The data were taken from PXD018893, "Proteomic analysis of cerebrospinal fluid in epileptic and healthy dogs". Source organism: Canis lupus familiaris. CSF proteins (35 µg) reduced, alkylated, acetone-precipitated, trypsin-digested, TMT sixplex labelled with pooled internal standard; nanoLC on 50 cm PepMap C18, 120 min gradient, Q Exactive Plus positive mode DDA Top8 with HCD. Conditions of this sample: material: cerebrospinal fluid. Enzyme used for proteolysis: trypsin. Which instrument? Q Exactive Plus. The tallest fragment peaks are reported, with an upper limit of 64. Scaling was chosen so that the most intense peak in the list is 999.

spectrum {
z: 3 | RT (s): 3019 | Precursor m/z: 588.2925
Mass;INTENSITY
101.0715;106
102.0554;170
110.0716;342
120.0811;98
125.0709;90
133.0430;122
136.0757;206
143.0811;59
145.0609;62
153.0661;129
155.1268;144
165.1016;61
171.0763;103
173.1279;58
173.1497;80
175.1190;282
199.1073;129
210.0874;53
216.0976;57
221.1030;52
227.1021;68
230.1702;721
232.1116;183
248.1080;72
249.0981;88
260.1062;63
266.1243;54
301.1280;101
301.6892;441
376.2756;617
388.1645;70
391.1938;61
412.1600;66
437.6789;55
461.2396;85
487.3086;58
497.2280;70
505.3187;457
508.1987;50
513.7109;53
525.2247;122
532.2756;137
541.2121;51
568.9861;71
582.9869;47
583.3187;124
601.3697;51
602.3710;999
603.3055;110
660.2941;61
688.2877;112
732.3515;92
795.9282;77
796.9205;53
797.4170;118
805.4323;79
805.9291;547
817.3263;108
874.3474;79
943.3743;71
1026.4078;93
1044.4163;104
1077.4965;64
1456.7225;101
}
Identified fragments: 376.28 = y1 +K(tmt) | 505.32 = y2 +E | 602.37 = y3 +P | 301.69 = y3^2 | 260.11 = b2 +C(cam)V | 388.16 = b3 +Q | 525.22 = b4 +H | 688.29 = b5 +Y | 817.33 = b6 +E | 874.35 = b7 +G | 437.68 = b7^2 | 487.31 = y2-18 | 508.20 = b4-17 | 943.37 = b8-18 | 1044.42 = b9-18 | 133.04 = a1 | 232.11 = a2 | 497.23 = a4 | 660.29 = a5 | 145.06 = internal-GS | 199.11 = internal-PE-28 | 227.10 = internal-PE | 266.12 = internal-QH | 301.13 = internal-HY | 101.07 = imm. Q | 102.06 = imm. E | 110.07 = imm. H | 136.08 = imm. Y | 230.17 = intact tag
Rank 1: C(cam)VQHYEGSTVPEK(tmt)
Match probability: 99%
Runners-up: none found
Modifications: carbamidomethylation on C1 and a TMT 6/10/11-plex tag on K13
Mass error: -0.1 ppm
Backbone bonds with an ion: 9 of 12
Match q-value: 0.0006
Precursor neutral mass: 1761.856 Da